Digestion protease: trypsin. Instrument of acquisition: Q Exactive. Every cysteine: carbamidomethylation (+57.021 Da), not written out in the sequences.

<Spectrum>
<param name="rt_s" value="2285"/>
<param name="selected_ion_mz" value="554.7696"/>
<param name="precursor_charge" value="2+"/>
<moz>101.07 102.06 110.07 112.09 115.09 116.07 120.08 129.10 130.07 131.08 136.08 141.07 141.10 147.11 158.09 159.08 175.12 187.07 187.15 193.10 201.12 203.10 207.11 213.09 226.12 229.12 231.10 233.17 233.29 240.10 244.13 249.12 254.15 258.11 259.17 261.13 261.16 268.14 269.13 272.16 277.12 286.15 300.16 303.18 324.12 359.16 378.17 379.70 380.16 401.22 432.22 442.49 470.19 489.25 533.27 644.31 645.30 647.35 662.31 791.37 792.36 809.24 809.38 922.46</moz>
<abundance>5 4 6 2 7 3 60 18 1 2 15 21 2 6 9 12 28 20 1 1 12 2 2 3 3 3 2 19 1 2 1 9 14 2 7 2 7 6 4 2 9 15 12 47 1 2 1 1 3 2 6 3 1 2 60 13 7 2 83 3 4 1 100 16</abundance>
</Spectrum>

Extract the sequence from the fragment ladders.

With a charge of 2+, the precursor at m/z 554.7696 amounts to 1107.525 Da as a neutral molecule.

Take water plus a proton (19.018) as the start and read the y series from the C-terminus:
y1 175.12: +156.10 = R
y2 303.18: +128.06 = Q
y3 432.22: +129.04 = E
y4 533.27: +101.05 = T
y5 662.31: +129.04 = E
y6 809.38: +147.07 = F
y7 922.46: +113.08 = L/I
Taking the last y ion from MH+ leaves 186.07 = possibly W, or A + D, or E + G (order not shown)

Series: b; read from: N-terminus; start: a proton (1.007):
b 187.07: +186.06 = possibly W, or A + D, or E + G (order not shown)
b 300.16: +113.09 = L/I

From these steps alone: <186.06>LFETEQR. L is written for L/I.

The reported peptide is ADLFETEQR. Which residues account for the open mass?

- AD: calculated 186.064, observed 186.06
The whole peptide comes to 1107.520 Da, against 1107.525 measured.

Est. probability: 99%
Explained peaks:
175.12: y1
303.18: y2
432.22: y3
533.27: y4
662.31: y5
809.38: y6
922.46: y7
187.07: b2
300.16: b3
158.09: y1-NH3
286.15: y2-NH3
644.31: y5-H2O
791.37: y6-H2O
792.36: y6-NH3
159.08: a2
272.16: a3
201.12: int(DL-CO)
203.10: int(ET-CO)
213.09: int(ET-H2O)
229.12: int(DL)
231.10: int(ET)
233.17: int(LF-CO)
240.10: int(EQ-H2O)
249.12: int(FE-CO)
258.11: int(EQ)
261.16: int(LF)
277.12: int(FE)
359.16: int(TEQ)
378.17: int(FET)
101.07: Imm-Q
102.06: Imm-E
112.09: Imm-R-NH3
120.08: Imm-F